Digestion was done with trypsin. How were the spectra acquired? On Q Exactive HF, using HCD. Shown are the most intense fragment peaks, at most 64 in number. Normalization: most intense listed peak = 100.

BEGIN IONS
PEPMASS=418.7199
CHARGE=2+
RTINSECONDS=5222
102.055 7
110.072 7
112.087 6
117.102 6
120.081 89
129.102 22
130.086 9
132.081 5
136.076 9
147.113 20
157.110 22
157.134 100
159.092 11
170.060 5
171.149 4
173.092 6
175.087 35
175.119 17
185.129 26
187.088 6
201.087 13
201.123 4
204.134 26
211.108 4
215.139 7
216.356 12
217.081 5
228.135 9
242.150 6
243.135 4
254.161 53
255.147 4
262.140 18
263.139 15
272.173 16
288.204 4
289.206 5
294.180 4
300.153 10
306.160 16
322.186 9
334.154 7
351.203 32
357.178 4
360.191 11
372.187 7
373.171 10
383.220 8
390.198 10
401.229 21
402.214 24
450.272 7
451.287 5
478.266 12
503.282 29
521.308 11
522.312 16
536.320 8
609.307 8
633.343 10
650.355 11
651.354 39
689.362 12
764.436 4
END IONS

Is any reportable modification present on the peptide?
No, none to report.

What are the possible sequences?
VQMPSFK [95%]

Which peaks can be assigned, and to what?
* 120.08 = imm F
* 129.10 = y1-H2O
* 147.11 = y1
* 478.27 = y4
* 228.14 = b2
* 130.09 = y1-NH3
* 609.31 = y5
* 211.11 = b2-NH3
* 294.18 = y2
Probably mixed in: ALEAVFGK (2+, m/z 417.74): b2 185.13, y2 204.13, y3 351.20, y4 450.27, y5 521.31, y6 650.36